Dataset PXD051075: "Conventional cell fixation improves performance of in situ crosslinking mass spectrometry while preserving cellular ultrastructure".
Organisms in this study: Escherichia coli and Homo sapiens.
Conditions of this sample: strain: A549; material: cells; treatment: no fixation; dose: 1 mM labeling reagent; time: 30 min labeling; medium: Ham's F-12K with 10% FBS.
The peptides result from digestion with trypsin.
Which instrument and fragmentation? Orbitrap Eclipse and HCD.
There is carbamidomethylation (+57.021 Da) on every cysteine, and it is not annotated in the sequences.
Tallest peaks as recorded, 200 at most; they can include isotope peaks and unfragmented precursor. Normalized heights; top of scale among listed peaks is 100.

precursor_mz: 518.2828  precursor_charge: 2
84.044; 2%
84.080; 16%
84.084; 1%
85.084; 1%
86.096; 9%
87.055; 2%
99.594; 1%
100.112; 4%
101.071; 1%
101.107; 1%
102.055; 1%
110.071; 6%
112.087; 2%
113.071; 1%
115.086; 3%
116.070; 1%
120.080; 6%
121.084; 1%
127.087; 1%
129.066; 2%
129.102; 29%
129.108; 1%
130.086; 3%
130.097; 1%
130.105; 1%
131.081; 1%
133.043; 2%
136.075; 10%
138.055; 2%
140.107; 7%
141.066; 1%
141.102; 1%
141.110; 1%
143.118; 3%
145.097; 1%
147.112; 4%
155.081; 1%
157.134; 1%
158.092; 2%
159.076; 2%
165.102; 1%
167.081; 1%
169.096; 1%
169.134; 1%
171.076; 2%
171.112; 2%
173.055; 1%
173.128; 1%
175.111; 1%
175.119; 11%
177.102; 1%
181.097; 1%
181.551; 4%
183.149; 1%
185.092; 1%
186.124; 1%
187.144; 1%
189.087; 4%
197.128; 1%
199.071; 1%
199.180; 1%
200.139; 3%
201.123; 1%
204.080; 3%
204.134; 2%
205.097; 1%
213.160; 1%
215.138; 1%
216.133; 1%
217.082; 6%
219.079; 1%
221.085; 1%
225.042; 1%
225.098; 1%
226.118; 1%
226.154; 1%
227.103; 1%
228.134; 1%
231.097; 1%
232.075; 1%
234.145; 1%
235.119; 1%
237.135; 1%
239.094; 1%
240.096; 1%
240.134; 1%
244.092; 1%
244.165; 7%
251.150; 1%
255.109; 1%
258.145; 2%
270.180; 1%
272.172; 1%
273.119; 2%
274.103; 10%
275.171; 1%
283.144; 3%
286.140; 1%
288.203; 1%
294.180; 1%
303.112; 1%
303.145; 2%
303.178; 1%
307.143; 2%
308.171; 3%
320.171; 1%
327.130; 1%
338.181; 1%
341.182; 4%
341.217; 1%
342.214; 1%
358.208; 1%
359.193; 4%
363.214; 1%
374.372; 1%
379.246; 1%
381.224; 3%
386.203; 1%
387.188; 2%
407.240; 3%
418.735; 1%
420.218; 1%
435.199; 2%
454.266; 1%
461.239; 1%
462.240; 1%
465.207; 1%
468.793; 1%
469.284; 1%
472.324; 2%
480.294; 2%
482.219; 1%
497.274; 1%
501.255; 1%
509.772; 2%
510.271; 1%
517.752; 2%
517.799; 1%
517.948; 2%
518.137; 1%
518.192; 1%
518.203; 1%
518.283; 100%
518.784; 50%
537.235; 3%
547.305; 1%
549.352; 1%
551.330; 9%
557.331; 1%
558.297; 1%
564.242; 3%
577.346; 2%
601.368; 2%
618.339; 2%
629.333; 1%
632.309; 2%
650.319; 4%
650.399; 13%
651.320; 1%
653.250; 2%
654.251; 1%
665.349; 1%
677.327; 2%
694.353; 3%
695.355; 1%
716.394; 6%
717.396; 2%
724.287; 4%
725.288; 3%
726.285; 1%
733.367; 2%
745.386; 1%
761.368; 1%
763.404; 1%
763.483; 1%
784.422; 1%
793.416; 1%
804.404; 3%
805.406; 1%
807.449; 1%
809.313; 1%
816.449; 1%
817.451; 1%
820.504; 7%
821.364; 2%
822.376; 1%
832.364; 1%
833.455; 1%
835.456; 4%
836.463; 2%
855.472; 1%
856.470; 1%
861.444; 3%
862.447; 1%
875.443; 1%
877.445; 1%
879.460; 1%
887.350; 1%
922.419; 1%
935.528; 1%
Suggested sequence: YRDELK[Propionyl]R
Probability correct: 0.65
Annotation: y1 at 175.119 | y3 at 472.324 | y4 at 601.368 | y5 at 716.394 | b2 at 320.171 | b3 at 435.199 | b4 at 564.242 | b5 at 677.327 | b6 at 861.444 | y1-NH3 at 158.092 | y2-NH3 at 342.214 | y6-NH3 at 855.472 | b2-NH3 at 303.145 | a6 at 833.455 | prec-NH3++ at 509.772 | prec++ at 518.283 | E-H2O immonium at 84.044 | L/I immonium at 86.096 | E immonium at 102.055 | R-NH3 immonium at 112.087 | Y immonium at 136.075 | prec-NH3++ iso1 at 510.271 | prec++ iso1 at 518.784 | y5 iso1 at 717.396 | y6-NH3 iso1 at 856.470 | b6 iso1 at 862.447